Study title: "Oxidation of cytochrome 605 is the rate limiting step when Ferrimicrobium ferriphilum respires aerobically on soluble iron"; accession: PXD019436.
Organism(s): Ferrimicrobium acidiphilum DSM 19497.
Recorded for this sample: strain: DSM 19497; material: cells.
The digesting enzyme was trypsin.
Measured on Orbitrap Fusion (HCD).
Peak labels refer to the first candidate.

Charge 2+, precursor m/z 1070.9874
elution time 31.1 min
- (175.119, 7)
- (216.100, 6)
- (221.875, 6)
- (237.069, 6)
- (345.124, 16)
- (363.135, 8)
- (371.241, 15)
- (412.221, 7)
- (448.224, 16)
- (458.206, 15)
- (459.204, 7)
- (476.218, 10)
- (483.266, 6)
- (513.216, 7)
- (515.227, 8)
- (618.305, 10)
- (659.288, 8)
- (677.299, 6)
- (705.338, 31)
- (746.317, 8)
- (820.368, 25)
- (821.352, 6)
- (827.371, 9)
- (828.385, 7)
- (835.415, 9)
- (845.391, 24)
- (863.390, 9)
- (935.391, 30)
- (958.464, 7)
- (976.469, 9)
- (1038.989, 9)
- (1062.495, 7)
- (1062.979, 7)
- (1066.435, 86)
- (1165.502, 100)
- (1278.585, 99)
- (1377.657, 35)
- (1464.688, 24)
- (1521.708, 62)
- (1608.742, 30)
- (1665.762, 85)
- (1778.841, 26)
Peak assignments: y1 = 175.119, y3 = 371.241, y5 = 618.305, y6 = 705.338, y7 = 820.368, y8 = 935.391, y9 = 1066.435, y10 = 1165.502, y11 = 1278.585, y12 = 1377.657, y13 = 1464.688, y14 = 1521.708, y15 = 1608.742, y16 = 1665.762, y17 = 1778.841, b3 = 216.100, b4 = 363.135, b5 = 476.218, b8 = 677.299, b10 = 863.390, b4-18 = 345.124, b5-64 = 412.221, b5-18 = 458.206, b6-18 = 515.227, b8-18 = 659.288, b9-18 = 746.317, b10-18 = 845.391, b11-18 = 958.464, a5 = 448.224, precursor-64(2+) = 1038.989
Suggested sequence: AGSM(ox)LGSGSVIVMDDSSC(cam)PVR, probability 99%
Theoretical neutral mass: 2139.9599 Da | Precursor error: +0.2 ppm | Backbone bonds with an ion: 16 of 20 | From protein: NADH-quinone oxidoreductase subunit 1 (nqo1, A0A0D8FWY3) | Residues: 310-330 | Taxon: Ferrimicrobium acidiphilum